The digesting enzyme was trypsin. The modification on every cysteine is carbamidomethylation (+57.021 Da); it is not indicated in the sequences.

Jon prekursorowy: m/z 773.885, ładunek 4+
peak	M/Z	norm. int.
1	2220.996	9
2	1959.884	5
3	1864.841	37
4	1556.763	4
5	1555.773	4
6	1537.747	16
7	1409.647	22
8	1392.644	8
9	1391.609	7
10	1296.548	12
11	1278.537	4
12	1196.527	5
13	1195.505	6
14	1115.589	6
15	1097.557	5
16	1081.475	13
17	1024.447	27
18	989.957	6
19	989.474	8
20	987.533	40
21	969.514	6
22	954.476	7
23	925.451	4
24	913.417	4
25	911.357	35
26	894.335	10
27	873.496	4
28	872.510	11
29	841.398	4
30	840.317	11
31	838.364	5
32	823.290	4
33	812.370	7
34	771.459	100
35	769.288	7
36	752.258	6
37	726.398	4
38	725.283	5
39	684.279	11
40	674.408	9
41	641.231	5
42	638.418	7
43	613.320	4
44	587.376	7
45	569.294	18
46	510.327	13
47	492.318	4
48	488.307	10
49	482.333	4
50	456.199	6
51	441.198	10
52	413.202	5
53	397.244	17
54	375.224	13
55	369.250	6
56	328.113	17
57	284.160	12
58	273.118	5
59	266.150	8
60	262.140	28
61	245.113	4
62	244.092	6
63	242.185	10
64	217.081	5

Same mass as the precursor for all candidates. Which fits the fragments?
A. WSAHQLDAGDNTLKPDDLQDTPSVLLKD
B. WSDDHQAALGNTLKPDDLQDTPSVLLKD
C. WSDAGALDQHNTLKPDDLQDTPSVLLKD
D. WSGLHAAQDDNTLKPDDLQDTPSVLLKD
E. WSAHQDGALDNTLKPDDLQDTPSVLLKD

Choose B, WSDDHQAALGNTLKPDDLQDTPSVLLKD.

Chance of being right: 99%
Explained peaks: 771.459 (y7+), 987.533 (y9+), 1864.841 (b17+), 911.357 (b8+), 262.140 (y2+), 1024.447 (b9+), 1409.647 (b13+), 397.244 (internal PSVL), 328.113 (internal PDD), 1537.747 (b14+), 1081.475 (b10+), 510.327 (internal PSVLL), 375.224 (y3+), 1296.548 (b12+), 284.160 (internal PSV), 872.510 (y8+), 684.279 (internal PDDLQD), 840.317 (b7+), 488.307 (y4+), 894.335 (b8-NH3+), 242.185 (internal LK), 441.198 (internal PDDL), 2220.996 (b20+), 674.408 (y6+), 266.150 (internal PSV-H2O), 989.474 (b18++), 1391.609 (b13-H2O+), 638.418 (internal PSVLLK), 769.288 (b6+), 587.376 (y5+), 969.514 (y9-H2O+), 1195.505 (b11+), 752.258 (b6-NH3+), 1115.589 (y10+), 244.092 (internal QD), 273.118 (internal GNT), 641.231 (b5+), 1959.884 (b18-H2O+), 217.081 (internal DT), 245.113 (y2-NH3+), 1278.537 (b12-H2O+), 1556.763 (y14+ 13C), 823.290 (b7-NH3+), 1555.773 (y14+)